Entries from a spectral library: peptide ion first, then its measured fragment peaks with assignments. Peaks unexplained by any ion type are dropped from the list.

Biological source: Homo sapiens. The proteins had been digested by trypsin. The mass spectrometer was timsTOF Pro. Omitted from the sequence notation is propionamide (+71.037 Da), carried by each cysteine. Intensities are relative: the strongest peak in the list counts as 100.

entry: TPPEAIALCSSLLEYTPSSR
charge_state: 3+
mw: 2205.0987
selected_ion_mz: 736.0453
peak 324.15 8 <internal-PPE>
peak 446.24 56 <y4>
peak 476.74 8 <y8^2>
peak 496.24 10 <b5>
peak 547.29 44 <y5>
peak 579.32 15 <internal-PPEAIA>
peak 581.33 7 <a6>
peak 609.33 33 <b6>
peak 680.36 30 <b7>
peak 710.35 100 <y6>
peak 775.43 8 <b8-H2O>
peak 793.45 66 <b8>
peak 821.38 8 <y7-H2O>
peak 839.39 97 <y7>
peak 952.47 56 <y8>
peak 967.49 13 <b9>
peak 1065.55 9 <y9>
peak 1123.55 8 <b11-H2O>
peak 1124.55 8 <b11-H2O isotope>
peak 1141.55 16 <b11>
peak 1254.64 12 <b12>
How sure: 0.99